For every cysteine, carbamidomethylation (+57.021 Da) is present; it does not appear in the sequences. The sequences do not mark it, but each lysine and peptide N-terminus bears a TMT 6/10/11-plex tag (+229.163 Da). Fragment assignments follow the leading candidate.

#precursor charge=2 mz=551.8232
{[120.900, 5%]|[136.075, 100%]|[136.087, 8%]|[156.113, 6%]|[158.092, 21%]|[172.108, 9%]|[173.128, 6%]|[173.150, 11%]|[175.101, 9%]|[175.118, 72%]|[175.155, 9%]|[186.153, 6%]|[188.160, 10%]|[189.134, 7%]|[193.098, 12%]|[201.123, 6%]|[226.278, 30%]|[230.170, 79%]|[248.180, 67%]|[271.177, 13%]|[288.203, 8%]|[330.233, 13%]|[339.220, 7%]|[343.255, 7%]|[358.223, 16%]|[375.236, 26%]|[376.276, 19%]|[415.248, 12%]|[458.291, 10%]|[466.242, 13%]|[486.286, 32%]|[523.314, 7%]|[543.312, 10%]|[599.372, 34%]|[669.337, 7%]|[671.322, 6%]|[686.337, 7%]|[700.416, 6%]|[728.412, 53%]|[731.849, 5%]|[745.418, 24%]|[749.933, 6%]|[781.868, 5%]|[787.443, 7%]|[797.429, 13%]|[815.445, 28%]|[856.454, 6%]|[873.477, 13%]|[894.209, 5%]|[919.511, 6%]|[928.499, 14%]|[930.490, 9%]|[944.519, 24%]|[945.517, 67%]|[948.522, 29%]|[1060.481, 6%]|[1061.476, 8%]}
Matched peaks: 175.118 = y1 +R | 288.203 = y2 +L | 375.236 = y3 +S | 745.418 = y7 | 358.223 = b1 +Q | 415.248 = b2 +G | 486.286 = b3 +A | 599.372 = b4 +L | 728.412 = b5 +E | 815.445 = b6 +S | 158.092 = y1-NH3 | 271.177 = y2-NH3 | 797.429 = b6-H2O | 330.233 = a1 | 458.291 = a3 | 700.416 = a5 | 543.312 = parent-NH3^2+ | 230.170 = tag ion
Top candidate: QGALESLR - 99%
Formula: C44[13C]4H84N13[15N]O15
Calculated monoisotopic mass: 1101.6345 Da
Precursor error: -2.4 ppm
Explained intensity: 45%
Cleavages seen: 7 of 7
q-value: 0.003
Taxon: Homo sapiens
Measured neutral mass: 1101.632 Da

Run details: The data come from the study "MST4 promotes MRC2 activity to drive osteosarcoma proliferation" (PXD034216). Sample origin: Homo sapiens. Sample conditions: strain: SaOS-2; material: osteosarcoma cells; tmt mix: MST4 overexpression and empty vector control, three replicates each. Enzyme: trypsin. Instrument used: Orbitrap Fusion. Fragmentation used: HCD.